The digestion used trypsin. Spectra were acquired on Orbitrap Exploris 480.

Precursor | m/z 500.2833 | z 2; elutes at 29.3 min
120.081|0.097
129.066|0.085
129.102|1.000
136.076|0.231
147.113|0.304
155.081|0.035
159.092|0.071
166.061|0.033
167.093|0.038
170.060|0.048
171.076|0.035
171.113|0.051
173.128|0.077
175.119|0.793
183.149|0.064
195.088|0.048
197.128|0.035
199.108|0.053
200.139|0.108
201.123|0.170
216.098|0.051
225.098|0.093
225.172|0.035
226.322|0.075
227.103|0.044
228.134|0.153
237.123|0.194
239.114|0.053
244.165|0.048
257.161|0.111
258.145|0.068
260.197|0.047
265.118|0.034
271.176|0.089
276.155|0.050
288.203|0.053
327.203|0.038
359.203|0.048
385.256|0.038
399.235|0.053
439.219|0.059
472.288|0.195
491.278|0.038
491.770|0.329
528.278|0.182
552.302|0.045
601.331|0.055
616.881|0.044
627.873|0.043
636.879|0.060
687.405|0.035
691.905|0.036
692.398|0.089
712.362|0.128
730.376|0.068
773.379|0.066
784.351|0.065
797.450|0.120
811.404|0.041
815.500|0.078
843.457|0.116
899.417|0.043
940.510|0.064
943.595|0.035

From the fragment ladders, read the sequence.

The precursor's neutral mass is 998.552 Da, given m/z 500.2833 and charge 2+.

y ladder from the C-terminus, baseline water + proton = 19.018:
y1 175.119: +156.101 = R
y2 288.203: +113.084 = L/I
y4 472.288: +184.085 = perhaps P + S (order unknown)
y5 601.331: +129.043 = E
y6 730.376: +129.045 = E
y7 843.457: +113.081 = L/I
Remaining mass between the last y ion and MH+: 156.10 = R

Starting from a proton (1.007), the b series reads from the N-terminus:
b? 399.235: +398.228 = a gap, not read here
b? 528.278: +129.043 = E
b? 712.362: +184.084 = perhaps P + S (order unknown)
Whole peptide (MH+, less water) minus the last b ion: 269.19 = perhaps L/I + R (order unknown)

Reading, N- to C-terminus: RLEE{184.084}LR (unresolved stretches are given as masses). Leu and Ile weigh the same, so both are written L.

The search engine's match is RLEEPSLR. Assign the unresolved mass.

184.084 Da is PS, whose residues add up to 184.085.
The whole peptide comes to 998.551 Da, against 998.552 measured.

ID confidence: confident
Peak labels: y1 (175.119), y4-NH3²⁺ (228.134), y2-NH3 (271.176), y2 (288.203), b3 (399.235), y4 (472.288), prec-H2O²⁺ (491.278), prec-NH3²⁺ (491.770), b4 (528.278), y5 (601.331), b6 (712.362), y6 (730.376), y7 (843.457)